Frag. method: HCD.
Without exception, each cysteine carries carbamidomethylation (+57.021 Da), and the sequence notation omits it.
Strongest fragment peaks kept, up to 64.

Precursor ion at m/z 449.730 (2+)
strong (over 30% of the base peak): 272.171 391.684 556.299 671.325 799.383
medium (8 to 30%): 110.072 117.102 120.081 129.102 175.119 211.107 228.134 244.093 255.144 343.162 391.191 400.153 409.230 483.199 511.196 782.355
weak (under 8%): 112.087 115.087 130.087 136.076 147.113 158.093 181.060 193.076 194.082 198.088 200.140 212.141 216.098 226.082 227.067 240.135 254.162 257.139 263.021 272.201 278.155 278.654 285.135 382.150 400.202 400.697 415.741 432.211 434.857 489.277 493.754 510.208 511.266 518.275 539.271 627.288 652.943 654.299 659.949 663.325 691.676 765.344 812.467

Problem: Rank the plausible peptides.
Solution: VQDFHPR
Chance of being right: 0.99

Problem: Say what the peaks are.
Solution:
* 175.119 = y1
* 272.171 = y2
* 409.230 = y3
* 556.299 = y4
* 278.654 = y4(2+)
* 671.325 = y5
* 799.383 = y6
* 228.134 = b2
* 343.162 = b3
* 627.288 = b5
* 158.093 = y1-NH3
* 254.162 = y2-H2O
* 255.144 = y2-NH3
* 539.271 = y4-NH3
* 654.299 = y5-NH3
* 782.355 = y6-NH3
* 391.191 = y6-H2O(2+)
* 391.684 = y6-NH3(2+)
* 211.107 = b2-NH3
* 200.140 = a2
* 216.098 = internal-QD-CO
* 244.093 = internal-QD
* 257.139 = internal-FH-CO
* 285.135 = internal-FH
* 110.072 = H immonium
* 112.087 = R-NH3 immonium
* 120.081 = F immonium

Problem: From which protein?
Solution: Protein SCO2 homolog, mitochondrial (SCO2, O43819), residues 181 to 187.

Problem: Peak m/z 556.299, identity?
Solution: m/z: 556.299 | Ion: y4 | Description: the last 4 residues (FHPR), charge 1+